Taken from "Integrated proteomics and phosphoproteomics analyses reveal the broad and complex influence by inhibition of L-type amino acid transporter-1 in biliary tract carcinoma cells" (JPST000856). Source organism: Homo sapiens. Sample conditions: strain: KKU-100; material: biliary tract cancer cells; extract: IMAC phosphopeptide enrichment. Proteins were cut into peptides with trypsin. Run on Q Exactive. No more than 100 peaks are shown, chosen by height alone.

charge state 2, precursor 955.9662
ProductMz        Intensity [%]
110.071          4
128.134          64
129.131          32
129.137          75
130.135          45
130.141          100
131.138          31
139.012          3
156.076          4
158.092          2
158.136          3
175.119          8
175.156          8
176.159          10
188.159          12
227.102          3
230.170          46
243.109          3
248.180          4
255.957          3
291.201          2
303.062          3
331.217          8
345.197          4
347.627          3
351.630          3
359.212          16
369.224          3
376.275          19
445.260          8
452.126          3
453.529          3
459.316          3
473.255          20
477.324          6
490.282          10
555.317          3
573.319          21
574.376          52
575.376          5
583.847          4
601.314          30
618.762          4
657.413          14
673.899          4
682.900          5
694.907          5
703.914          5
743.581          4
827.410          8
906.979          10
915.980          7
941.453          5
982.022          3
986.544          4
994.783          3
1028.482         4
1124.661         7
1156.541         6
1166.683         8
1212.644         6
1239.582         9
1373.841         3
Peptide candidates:
1. (tmt)-ENQPENSQT(ph)PTK(tmt) [firm]
Elemental formula: C71[13C]8H130N19[15N]2O31P | Error: -0.5 ppm | Cleavages seen: 10 of 11 | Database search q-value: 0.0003 | Residues whose order the peaks leave open: P4-E5
Fragment ions: [(376.275, "y1"), (477.324, "y2"), (574.376, "y3"), (359.212, "b1"), (473.255, "b2"), (601.314, "b3"), (827.410, "b5"), (941.453, "b6"), (1028.482, "b7"), (1156.541, "b8"), (459.316, "y2-H2O"), (657.413, "y4-H3PO4"), (986.544, "y7-H3PO4"), (1212.644, "y9-H3PO4"), (1239.582, "b9-H3PO4"), (331.217, "a1"), (445.260, "a2"), (573.319, "a3"), (906.979, "parent-H3PO4(2+)"), (227.102, "int PE"), (243.109, "int NQ"), (230.170, "intact tag"), (128.134, "reporter ion"), (129.131, "reporter ion"), (129.137, "reporter ion"), (130.135, "reporter ion"), (130.141, "reporter ion"), (131.138, "reporter ion"), (575.376, "y3 13C")]